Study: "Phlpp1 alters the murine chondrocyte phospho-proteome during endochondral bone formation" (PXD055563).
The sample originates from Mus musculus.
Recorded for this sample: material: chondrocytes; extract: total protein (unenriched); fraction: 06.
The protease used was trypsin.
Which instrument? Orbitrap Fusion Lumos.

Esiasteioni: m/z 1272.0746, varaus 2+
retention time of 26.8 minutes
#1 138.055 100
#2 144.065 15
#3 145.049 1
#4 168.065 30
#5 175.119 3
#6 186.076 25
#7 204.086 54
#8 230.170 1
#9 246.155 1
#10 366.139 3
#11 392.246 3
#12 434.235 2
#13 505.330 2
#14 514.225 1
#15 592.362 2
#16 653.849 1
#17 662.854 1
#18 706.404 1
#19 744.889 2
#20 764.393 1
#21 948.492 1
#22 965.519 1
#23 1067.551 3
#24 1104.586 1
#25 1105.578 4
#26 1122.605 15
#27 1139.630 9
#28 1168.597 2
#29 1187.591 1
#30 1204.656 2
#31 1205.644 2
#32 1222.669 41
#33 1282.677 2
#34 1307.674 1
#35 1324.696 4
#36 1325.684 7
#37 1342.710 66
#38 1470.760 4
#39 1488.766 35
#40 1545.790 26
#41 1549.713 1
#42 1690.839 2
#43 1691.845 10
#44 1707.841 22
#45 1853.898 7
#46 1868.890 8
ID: (+304.21)-SLSN(+1403.51)STAR
Match confidence: good, 90%
Other possibilities: none close
Mods: a TMTpro tag on the N-terminus and an N-glycan of composition HexNAc3Hex4Fuc1 on N4
Elemental formula: C94[13C]7H172N16[15N]2O56
Theoretical neutral mass: 2542.1340 Da
Precursor mass error: +0.2 ppm
Share of listed intensity explained: 78%
Backbone bonds with an ion: 6 of 7
Taxon: Mus musculus
Measured neutral mass: 2542.135 Da
Order taken from the database: S5-T6
Ion assignments: 138.055: ox HexNAc fragment, 144.065: ox HexNAc fragment, 168.065: ox HexNAc-2H2O, 175.119: y1, 186.076: ox HexNAc-H2O, 204.086: ox HexNAc, 246.155: y2, 366.139: ox HexHexNAc, 392.246: b1, 434.235: y4, 505.330: b2, 592.362: b3, 706.404: b4, 744.889: Y1+Fuc^2+, 948.492: b7-17, 965.519: b7, 1139.630: Y0, 1342.710: Y1, 1488.766: Y1+Fuc, 1545.790: Y2, 1691.845: Y2+Fuc, 1707.841: Y3